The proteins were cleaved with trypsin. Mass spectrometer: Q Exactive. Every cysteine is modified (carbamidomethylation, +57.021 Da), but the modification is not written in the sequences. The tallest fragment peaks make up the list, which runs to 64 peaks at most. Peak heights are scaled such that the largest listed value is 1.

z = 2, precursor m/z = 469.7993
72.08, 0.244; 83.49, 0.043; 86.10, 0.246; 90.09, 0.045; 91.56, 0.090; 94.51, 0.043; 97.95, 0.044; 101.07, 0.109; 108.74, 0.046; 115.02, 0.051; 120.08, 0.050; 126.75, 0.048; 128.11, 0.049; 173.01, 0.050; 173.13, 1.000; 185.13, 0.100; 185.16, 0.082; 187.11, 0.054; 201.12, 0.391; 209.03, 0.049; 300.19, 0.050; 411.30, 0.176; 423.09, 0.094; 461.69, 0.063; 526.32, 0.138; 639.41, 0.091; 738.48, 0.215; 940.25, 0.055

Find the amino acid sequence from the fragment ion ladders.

Taking the precursor at m/z 469.7993 with its charge of 2+, we get a neutral mass of 937.584 Da.

y ions read from the C-terminal end; the starting point is water plus a proton (19.018):
y1 185.13: +166.11 = R(+10.01)
y3 411.30: +226.17 = possibly L/I + L/I
y4 526.32: +115.02 = D
y5 639.41: +113.09 = L/I
y6 738.48: +99.07 = V
Whole peptide (MH+) minus the last y ion: 200.11 = maybe L/I + S, or T + V; order not shown

b series from the N-terminal end, starting value H+ (1.007):
b2 201.12: +200.11 = maybe L/I + S, or T + V; order not shown
b3 300.19: +99.07 = V

The steps fix [200.11]VLD[226.17]R(+10.01), where a mass stands for residues that they leave open. L is written for L/I.

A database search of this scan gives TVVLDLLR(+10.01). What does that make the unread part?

200.11 = TV (calculated 200.116)
226.17 = LL (calculated 226.168)
Peptide mass: 937.584 Da (calculated).

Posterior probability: 99%
Interpreted peaks: 185.13: y1, 411.30: y3, 526.32: y4, 639.41: y5, 738.48: y6, 201.12: b2, 300.19: b3, 173.13: a2, 72.08: V immonium, 86.10: L/I immonium